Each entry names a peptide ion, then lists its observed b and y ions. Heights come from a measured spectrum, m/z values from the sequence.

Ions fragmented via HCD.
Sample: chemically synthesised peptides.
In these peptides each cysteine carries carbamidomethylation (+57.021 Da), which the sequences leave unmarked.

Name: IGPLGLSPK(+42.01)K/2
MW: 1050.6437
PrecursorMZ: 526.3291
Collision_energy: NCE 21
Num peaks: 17
147.113 4 y1
171.113 3 b2
268.166 6 b3
381.250 9 b4
414.271 8 y3
438.271 7 b5
441.276 100 y8^2+
469.787 24 y9^2+
501.303 15 y4
551.355 10 b6
614.387 10 y5
638.387 3 b7
671.409 30 y6
784.493 4 y7
881.545 4 y8
905.545 6 b9
938.567 8 y9

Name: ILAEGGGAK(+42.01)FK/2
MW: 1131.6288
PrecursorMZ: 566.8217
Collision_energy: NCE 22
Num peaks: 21
147.113 3 y1
227.175 62 b2
294.181 4 y2
298.213 18 b3
418.219 2 y8^2+
427.255 15 b4
453.738 19 y9^2+
464.287 3 y3
484.277 3 b5
510.280 14 y10^2+
535.324 2 y4
541.298 1 b6
592.345 4 y5
649.367 11 y6
669.357 1 b8
706.388 44 y7
835.431 27 y8
839.462 2 b9
906.468 100 y9
986.531 2 b10
1019.552 7 y10

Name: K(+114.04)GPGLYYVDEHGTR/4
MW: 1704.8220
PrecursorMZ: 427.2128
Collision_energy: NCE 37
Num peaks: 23
175.119 22 y1
199.113 1 b3^2+
235.627 27 y4^2+
276.167 6 y2
284.166 1 b5^2+
300.148 11 y5^2+
300.167 9 b2
333.188 54 y3
357.662 28 y6^2+
397.219 5 b3
407.196 29 y7^2+
437.211 4 y11^3+
454.241 27 b4
470.247 59 y4
488.728 16 y8^2+
567.325 30 b5
570.259 1 y9^2+
599.290 51 y5
714.317 100 y6
730.388 4 b6
813.385 46 y7
976.448 14 y8
1139.512 3 y9

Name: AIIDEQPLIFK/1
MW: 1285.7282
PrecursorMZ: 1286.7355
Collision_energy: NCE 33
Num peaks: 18
147.113 3 y1
185.128 15 b2
294.181 18 y2
298.213 10 b3
407.265 19 y3
413.239 12 b4
520.349 3 y4
542.282 20 b5
617.402 100 y5
670.341 29 b6
745.461 5 y6
767.393 20 b7
874.503 9 y7
880.477 20 b8
989.530 6 y8
993.562 7 b9
1102.614 3 y9
1140.630 2 b10

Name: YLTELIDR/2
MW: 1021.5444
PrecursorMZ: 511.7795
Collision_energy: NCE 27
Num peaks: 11
175.119 4 y1
277.155 21 b2
290.146 3 y2
373.706 3 y6^2+
378.202 4 b3
403.230 8 y3
507.245 1 b4
516.314 16 y4
645.357 15 y5
746.404 100 y6
859.488 10 y7

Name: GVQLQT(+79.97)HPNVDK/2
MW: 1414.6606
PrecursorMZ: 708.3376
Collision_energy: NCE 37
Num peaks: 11
147.113 22 y1
157.097 26 b2
262.140 25 y2
285.156 55 b3
361.208 9 y3
398.240 7 b4
475.251 9 y4
566.263 2 y9^2+
572.304 100 y5
709.363 15 y6
1131.519 3 y9

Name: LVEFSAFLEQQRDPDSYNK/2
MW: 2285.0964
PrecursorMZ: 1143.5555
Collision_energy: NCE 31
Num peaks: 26
147.113 13 y1
213.160 70 b2
261.156 45 y2
342.202 46 b3
424.219 16 y3
489.271 10 b4
511.251 58 y4
647.340 14 b6
723.331 100 y6
794.408 8 b7
820.389 12 y13^2+
838.358 8 y7
855.908 8 y14^2+
972.958 17 y16^2+
994.459 17 y8
1036.535 5 b9
1037.479 16 y17^2+
1122.517 16 y9
1250.576 28 y10
1379.619 38 y11
1492.703 31 y12
1563.780 52 b13
1639.771 27 y13
1710.808 8 y14
1775.860 20 b15
1797.840 12 y15

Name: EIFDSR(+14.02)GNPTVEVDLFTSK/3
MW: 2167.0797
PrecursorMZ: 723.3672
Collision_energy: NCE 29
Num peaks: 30
147.113 4 y1
234.145 11 y2
243.134 29 b2
335.193 20 y3
390.202 1 b3
467.225 3 b8^2+
482.261 18 y4
505.229 1 b4
519.279 1 y9^2+
566.275 7 b10^2+
595.345 21 y5
615.809 4 b11^2+
618.330 24 y11^2+
680.331 4 b12^2+
710.372 35 y6
787.378 1 b14^2+
788.920 1 y14^2+
809.440 41 y7
819.400 2 b7
832.436 29 y15^2+
889.950 23 y16^2+
933.442 31 b8
938.483 77 y8
963.484 100 y17^2+
1020.026 1 y18^2+
1037.551 53 y9
1131.543 6 b10
1138.599 8 y10
1230.611 3 b11
1235.652 7 y11

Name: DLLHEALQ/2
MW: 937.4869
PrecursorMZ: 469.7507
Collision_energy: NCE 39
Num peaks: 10
147.076 100 y1
229.118 13 b2
260.160 8 y2
304.656 1 b5^2+
342.202 2 b3
479.261 42 b4
608.304 76 b5
679.341 66 b6
710.383 1 y6
792.425 4 b7

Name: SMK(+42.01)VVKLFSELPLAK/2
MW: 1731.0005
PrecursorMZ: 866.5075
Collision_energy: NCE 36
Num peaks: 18
147.113 14 y1
218.150 41 y2
331.234 10 y3
389.185 100 b3
428.287 70 y4
488.254 33 b4
541.371 11 y5
587.322 14 b5
757.445 10 y7
828.501 11 b7
904.514 6 y8
975.570 4 b8
1017.598 13 y9
1145.693 17 y10
1191.644 10 b10
1244.761 12 y11
1304.728 5 b11
1343.830 5 y12

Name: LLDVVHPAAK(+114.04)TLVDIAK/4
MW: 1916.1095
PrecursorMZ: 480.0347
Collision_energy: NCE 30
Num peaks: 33
147.113 26 y1
218.150 32 y2
227.175 41 b2
273.168 2 y5^2+
329.710 2 y6^2+
331.234 28 y3
342.202 12 b3
380.234 2 y7^2+
441.271 6 b4
446.261 45 y4
458.270 2 b12^3+
459.933 2 y12^3+
501.303 13 y8^2+
525.979 3 y14^3+
536.822 4 y9^2+
545.329 100 y5
564.321 26 y15^3+
572.340 2 y10^2+
602.016 5 y16^3+
620.867 50 y11^2+
630.359 6 b11^2+
658.413 59 y6
677.398 3 b6
689.396 22 y12^2+
738.930 28 y13^2+
759.461 66 y7
788.464 22 y14^2+
793.949 3 b14^2+
845.488 4 b8
845.978 41 y15^2+
1001.599 2 y8
1143.673 3 y10
1240.726 17 y11